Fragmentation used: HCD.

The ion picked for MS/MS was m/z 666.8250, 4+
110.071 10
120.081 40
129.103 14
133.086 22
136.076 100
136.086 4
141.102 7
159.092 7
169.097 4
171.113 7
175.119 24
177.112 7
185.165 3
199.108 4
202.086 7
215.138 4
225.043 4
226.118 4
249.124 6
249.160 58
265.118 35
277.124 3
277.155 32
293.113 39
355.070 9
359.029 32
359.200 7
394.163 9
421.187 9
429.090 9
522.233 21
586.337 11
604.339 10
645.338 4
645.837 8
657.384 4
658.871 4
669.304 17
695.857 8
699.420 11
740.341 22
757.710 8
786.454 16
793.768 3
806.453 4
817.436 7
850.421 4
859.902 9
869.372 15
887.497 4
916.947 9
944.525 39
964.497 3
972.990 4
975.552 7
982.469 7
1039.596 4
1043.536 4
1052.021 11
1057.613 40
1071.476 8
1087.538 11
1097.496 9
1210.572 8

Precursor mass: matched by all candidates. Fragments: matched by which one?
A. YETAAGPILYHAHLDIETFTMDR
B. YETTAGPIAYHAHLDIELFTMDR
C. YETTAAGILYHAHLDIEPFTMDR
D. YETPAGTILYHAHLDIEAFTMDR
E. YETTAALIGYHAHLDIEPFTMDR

Final answer: D, YETPAGTILYHAHLDIEAFTMDR.

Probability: 99%
Fragment annotation: 136.076 = imm. Y, 249.160 = int. LY-CO, 120.081 = imm. F, 293.113 = b2, 265.118 = a2, 277.155 = int. LY, 175.119 = y1, 740.341 = y6, 522.233 = y4, 669.304 = y5, 1052.021 = y18++, 1087.538 = y19++, 110.071 = imm. H, 1097.496 = y9, 394.163 = b3, 859.902 = y14++, 421.187 = y3, 1210.572 = y10, 757.710 = y20+++, 982.469 = y8, 171.113 = int. TP-CO, 141.102 = int. PA-CO, 249.124 = int. FT, 199.108 = int. TP, 169.097 = int. PA, 972.990 = y16++, 215.138 = int. TI, 226.118 = int. PAG